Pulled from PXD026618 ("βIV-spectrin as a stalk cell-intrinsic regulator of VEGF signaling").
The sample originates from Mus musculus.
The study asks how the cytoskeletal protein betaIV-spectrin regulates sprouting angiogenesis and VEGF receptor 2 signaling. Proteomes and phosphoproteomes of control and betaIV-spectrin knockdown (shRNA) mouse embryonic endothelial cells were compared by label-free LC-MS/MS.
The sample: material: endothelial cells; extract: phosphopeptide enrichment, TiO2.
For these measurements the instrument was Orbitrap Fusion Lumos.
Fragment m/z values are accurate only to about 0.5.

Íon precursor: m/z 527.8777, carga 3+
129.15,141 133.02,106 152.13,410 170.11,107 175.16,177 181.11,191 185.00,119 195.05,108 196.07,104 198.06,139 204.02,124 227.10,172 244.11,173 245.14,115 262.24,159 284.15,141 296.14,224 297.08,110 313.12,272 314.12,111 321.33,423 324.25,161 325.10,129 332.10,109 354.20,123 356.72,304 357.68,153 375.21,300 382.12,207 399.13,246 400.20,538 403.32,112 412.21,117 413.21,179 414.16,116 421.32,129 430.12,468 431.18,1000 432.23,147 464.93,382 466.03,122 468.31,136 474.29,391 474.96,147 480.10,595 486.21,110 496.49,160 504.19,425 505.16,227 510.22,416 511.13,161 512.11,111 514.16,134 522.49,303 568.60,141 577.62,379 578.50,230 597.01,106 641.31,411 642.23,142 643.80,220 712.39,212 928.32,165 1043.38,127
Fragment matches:
ion	m/z
y1+	175.16
b2-H3PO4+	198.06
y2-H2O+	244.11
y2+	262.24
b2+	296.14
b3-H3PO4+	313.12
y5++	321.33
y6++	356.72
y3+	375.21
y7++	421.32
y8++	464.93
y4-H2O+	486.21
y4+	504.19
y5+	641.31
y5+ isotope	642.23
y11++	643.80
y6+	712.39
y8+	928.32
y9+	1043.38
Potential peptides:
1. S[Phospho]QDQDSEAHELSR [99%]
Mods: phosphorylation on S1
Molecular formula: C58H93N20O30P
Theoretical neutral mass: 1580.6104 Da
Precursor error: +0.5 ppm
Organism: Mus musculus
Measured neutral mass: 1580.611 Da
Order taken from the database: S1-Q2, D3-Q4